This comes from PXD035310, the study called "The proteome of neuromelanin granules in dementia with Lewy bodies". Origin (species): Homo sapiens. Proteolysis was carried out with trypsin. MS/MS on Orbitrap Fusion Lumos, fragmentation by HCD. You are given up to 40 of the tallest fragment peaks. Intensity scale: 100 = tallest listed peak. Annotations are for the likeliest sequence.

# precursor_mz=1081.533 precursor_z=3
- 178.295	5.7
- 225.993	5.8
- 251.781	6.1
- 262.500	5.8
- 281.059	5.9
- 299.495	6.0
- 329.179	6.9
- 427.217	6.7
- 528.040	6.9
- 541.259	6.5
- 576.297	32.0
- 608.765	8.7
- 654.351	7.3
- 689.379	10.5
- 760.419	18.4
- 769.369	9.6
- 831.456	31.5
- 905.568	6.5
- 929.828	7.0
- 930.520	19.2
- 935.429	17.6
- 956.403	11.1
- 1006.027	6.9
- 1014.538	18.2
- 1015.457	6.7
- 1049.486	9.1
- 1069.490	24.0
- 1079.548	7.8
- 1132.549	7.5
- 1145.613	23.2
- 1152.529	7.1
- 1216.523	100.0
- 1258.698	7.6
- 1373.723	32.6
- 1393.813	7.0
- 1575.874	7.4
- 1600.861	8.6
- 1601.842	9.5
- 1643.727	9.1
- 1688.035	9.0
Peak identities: 576.30 [y5], 689.38 [y6 +I], 760.42 [y7 +A], 831.46 [y8 +A], 930.52 [y9 +V], 1145.61 [y11 +SQ], 1258.70 [y12 +L], 1373.72 [y13 +D], 1600.86 [y15 +NL], 956.40 [b9], 1069.49 [b10 +L], 1216.52 [b11 +M(+15.99)], 608.77 [b11(2+)], 935.43 [b17(2+)], 1049.49 [b19(2+) +DL], 1152.53 [b11-CH4SO], 329.18 [int. LSQ], 427.22 [int. PSLE], 541.26 [int. PSLEN]
Candidates, best first:
* (+57.02)-RSYSSSSGSLM(+15.99)PSLENLDLSQVAAISNDLK (unlikely, 25%)
Observed mass: 3241.577 Da